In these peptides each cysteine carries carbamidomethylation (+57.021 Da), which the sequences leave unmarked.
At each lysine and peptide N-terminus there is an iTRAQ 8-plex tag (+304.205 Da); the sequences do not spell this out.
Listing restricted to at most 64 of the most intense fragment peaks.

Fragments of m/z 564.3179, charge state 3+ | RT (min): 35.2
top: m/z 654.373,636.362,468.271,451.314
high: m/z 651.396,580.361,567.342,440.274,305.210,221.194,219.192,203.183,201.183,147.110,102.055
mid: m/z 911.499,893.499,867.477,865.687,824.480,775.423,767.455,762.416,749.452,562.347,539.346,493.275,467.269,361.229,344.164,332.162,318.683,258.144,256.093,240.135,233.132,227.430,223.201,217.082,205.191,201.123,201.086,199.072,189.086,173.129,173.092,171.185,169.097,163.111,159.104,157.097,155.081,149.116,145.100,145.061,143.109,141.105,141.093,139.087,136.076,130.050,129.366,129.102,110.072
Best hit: YVSLGSEAEK
How sure: confident
Modified residues: only the fixed ones
Theoretical neutral mass: 1689.9399 Da
Mass error: -4.7 ppm
Matched intensity: 61%
Cleavages seen: 9 of 9
Annotation: Imm-E (102.055) | Imm-Y (136.076) | internal-GS (145.061) | internal-EA-CO (173.092) | internal-SL-CO (173.129) | internal-SE-CO (189.086) | internal-SE-H2O (199.072) | internal-EA (201.086) | internal-SL (201.123) | internal-SE (217.082) | internal-SLG-H2O (240.135) | internal-SLG (258.144) | tag ion (305.210) | a1 (440.274) | y1 (451.314) | b1 (468.271) | a2 (539.346) | y2-H2O (562.347) | b2 (567.342) | y2 (580.361) | b3-H2O (636.362) | y3 (651.396) | b3 (654.373) | b4-H2O (749.452) | y4-H2O (762.416) | b4 (767.455) | b5 (824.480) | y5 (867.477) | b6-H2O (893.499) | b6 (911.499)

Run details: The analysed material came from Capra hircus. The proteins underwent trypsin digestion. Acquisition instrument: Q Exactive HF.